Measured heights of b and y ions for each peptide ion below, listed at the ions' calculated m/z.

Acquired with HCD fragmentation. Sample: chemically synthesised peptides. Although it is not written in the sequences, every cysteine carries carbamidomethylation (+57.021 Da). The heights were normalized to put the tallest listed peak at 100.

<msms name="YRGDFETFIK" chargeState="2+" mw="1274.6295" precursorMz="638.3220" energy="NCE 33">
<MZ>147.113 260.197 320.172 384.669 407.265 435.193 492.220 508.313 508.727 556.790 637.356 639.289 768.331 784.424 869.379 956.472 1016.447 1129.531</MZ>
<abundance>78 44 6 5 12 17 24 13 4 1 1 10 44 5 80 8 100 26</abundance>
<label>"y1" "y2" "b2" "b6^2" "y3" "b7^2" "b4" "y4" "b8^2" "y9^2" "y5" "b5" "b6" "y6" "b7" "y8" "b8" "b9"</label>
</msms>

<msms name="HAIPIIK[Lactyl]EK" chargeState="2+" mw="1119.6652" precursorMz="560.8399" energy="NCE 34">
<MZ>147.113 209.103 276.155 322.187 400.250 419.240 423.266 476.271 532.324 589.356 645.408 702.440 799.492 845.524 912.576 974.567 983.614</MZ>
<abundance>14 100 6 51 2 2 1 37 7 21 7 3 95 3 30 3 18</abundance>
<label>"y1" "b2" "y2" "b3" "y6^2" "b4" "b7^2" "y3" "b5" "y4" "b6" "y5" "y6" "b7" "y7" "b8" "y8"</label>
</msms>

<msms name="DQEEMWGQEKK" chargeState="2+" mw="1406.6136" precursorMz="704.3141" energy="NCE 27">
<MZ>147.113 244.093 275.208 373.135 404.250 502.178 582.771 589.330 633.218 646.801 775.410 819.298 906.450 1035.493 1133.420 1164.535</MZ>
<abundance>23 100 38 46 15 46 31 92 23 46 92 15 85 77 8 92</abundance>
<label>"y1" "b2" "y2" "b3" "y3" "b4" "y9^2" "y5" "b5" "y10^2" "y6" "b6" "y7" "y8" "b9" "y9"</label>
</msms>

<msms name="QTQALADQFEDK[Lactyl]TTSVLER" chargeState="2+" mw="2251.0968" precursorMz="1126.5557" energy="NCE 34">
<MZ>175.119 230.114 304.162 358.172 417.246 429.209 516.314 542.293 603.346 704.394 805.441 1005.557 1120.584 1249.627 1396.695 1524.754 1639.781 1710.818 1823.902 1894.939</MZ>
<abundance>100 28 21 16 58 33 17 7 14 24 37 59 36 50 65 44 56 58 23 10</abundance>
<label>"y1" "b2" "y2" "b3" "y3" "b4" "y4" "b5" "y5" "y6" "y7" "y8" "y9" "y10" "y11" "y12" "y13" "y14" "y15" "y16"</label>
</msms>

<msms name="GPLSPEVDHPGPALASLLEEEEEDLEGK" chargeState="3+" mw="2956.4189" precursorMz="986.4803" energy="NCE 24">
<MZ>147.113 155.081 204.134 268.166 333.177 355.198 446.261 561.288 660.296 680.361 684.351 690.330 719.870 763.386 819.373 819.928 876.470 932.447 936.460 940.991 948.416 1005.513 1013.497 1070.034 1077.458 1082.026 1086.521 1134.555 1139.540 1199.076 1206.501 1253.595 1254.611 1256.590 1302.122 1313.132 1319.585 1345.638 1367.695 1377.653 1432.669 1438.733 1519.701 1590.738 1638.849</MZ>
<abundance>4 18 20 16 13 47 9 5 5 4 7 9 16 11 11 24 27 27 2 20 16 9 27 7 24 5 2 4 5 5 47 2 7 5 100 5 31 35 2 9 7 2 11 5 2</abundance>
<label>"y1" "b2" "y2" "b3" "y3" "b4" "y4" "y5" "y11^2" "b7" "b14^2" "y6" "b15^2" "b16^2" "y7" "b17^2" "b18^2" "b9" "y17^2" "b19^2" "y8" "b20^2" "y19^2" "b21^2" "y9" "y20^2" "b11" "b22^2" "y21^2" "b23^2" "y10" "y23^2" "b13" "b24^2" "y24^2" "b25^2" "y11" "y25^2" "b14" "b26^2" "y12" "b15" "y13" "y14" "b17"</label>
</msms>

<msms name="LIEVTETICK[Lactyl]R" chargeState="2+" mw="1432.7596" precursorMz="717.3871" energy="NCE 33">
<MZ>175.119 227.175 356.218 375.235 455.286 556.334 685.377 878.440</MZ>
<abundance>33 100 75 9 8 3 2 3</abundance>
<label>"y1" "b2" "b3" "y2" "b4" "b5" "b6" "y6"</label>
</msms>

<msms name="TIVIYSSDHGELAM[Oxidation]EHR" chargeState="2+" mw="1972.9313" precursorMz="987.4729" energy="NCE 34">
<MZ>175.119 215.139 312.178 314.207 427.292 879.446 958.441</MZ>
<abundance>46 60 100 37 11 9 10</abundance>
<label>"y1" "b2" "y2" "b3" "b4" "b8" "y8"</label>
</msms>

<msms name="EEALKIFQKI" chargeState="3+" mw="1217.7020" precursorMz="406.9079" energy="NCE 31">
<MZ>132.102 259.092 260.197 268.166 330.130 388.255 388.755 445.297 480.816 535.324 544.311 648.408 776.503 889.587</MZ>
<abundance>22 4 100 5 5 21 58 25 26 73 6 59 42 3</abundance>
<label>"y1" "b2" "y2" "y4^2" "b3" "y3" "y6^2" "y7^2" "y8^2" "y4" "b9^2" "y5" "y6" "y7"</label>
</msms>